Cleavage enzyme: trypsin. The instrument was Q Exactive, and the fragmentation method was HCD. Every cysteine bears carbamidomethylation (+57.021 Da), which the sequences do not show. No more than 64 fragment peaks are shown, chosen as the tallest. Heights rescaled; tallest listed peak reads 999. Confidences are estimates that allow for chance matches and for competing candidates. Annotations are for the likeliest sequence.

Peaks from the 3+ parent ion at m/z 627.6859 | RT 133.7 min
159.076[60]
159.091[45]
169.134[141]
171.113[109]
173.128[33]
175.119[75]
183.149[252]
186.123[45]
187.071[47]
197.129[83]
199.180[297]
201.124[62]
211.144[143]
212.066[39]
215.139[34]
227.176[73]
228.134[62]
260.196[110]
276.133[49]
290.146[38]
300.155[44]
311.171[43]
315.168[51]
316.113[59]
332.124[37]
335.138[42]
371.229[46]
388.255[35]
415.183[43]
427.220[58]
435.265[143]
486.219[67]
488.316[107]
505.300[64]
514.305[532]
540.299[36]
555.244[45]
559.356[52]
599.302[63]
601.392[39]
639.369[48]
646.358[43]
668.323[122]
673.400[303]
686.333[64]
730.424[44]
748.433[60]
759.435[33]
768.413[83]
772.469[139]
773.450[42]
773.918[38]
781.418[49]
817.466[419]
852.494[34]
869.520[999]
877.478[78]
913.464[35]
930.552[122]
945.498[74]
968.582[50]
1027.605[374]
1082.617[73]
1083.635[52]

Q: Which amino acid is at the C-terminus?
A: Arginine (R).

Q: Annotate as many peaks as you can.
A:
y1 +R	175.12
y4 +SLL	488.32
y5 +A	559.36
y6 +N	673.40
y7 +V	772.47
y8 +P	869.52
y8²⁺	435.27
y9 +V	968.58
b2 +AV	171.11
b3 +E	300.16
b4 +D	415.18
b5 +A	486.22
b6 +L	599.30
b7 +S	686.33
b9 +IN	913.46
y8-NH3	852.49
b7-H2O	668.32
b8-H2O	781.42
int(NVP)	311.17
int(SIN)	315.17
int(EDA)	316.11

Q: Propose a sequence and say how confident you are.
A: {"AVEDALSINVPVNASLLR": 0.99}
Probably co-isolated: LIPLSELVEIK (2+, m/z 627.39): b2 227.18, y2 260.20, y5 601.39, y7 817.47, y8 930.55, y9 1027.61